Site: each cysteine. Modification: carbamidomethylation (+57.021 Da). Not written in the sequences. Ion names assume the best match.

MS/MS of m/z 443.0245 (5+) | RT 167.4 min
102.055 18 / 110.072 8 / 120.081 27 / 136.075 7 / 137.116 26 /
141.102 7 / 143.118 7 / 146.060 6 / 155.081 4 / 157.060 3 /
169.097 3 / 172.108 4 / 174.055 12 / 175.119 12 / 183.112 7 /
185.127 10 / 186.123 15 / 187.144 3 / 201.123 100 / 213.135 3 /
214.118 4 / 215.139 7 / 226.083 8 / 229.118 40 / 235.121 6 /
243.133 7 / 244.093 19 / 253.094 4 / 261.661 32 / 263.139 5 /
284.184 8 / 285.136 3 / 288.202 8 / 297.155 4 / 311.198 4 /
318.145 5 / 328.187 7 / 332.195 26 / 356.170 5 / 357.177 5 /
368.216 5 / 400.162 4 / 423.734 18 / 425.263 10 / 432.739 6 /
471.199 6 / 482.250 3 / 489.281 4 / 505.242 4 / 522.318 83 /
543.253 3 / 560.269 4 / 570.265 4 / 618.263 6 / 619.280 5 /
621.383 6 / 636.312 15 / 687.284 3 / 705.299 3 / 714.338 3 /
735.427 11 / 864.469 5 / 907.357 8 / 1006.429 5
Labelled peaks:
175.119  y1
288.202  y2
425.263  y3
213.135  y3++
522.318  y4
261.661  y4++
621.383  y5
311.198  y5++
735.427  y6
368.216  y6++
864.469  y7
432.739  y7++
489.281  y8++
229.118  b2
328.187  b3
423.734  y7-H2O++
201.123  a2
186.123  internal-NV-CO
214.118  internal-NV
215.139  internal-LE-CO
226.083  internal-EN-H2O
235.121  internal-PH
243.133  internal-LE
244.093  internal-EN
253.094  internal-HD
285.136  internal-FH
356.170  internal-AFH
357.177  internal-LEN
400.162  internal-FHD
471.199  internal-AFHD
102.055  Imm-E
110.072  Imm-H
120.081  Imm-F
Proposed peptide: DLVAFHDFSSDLENVPHLR
Match confidence: 99%
PTMs: none; Molecular formula: C99H147N27O31; Monoisotopic mass: 2210.0756 Da; Matched intensity: 70%; Backbone bonds with an ion: 10 of 18; Organism: Homo sapiens; Order not shown by the fragments: D1-L2, A4-D11

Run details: The specimen is from Homo sapiens. Sample details: material: prostate tissue (FFPE radical prostatectomy); extract: whole cell protein extract, SAX fractionated; method: Super-SILAC spike-in reference, Q Exactive. The spectra were recorded with HCD fragmentation.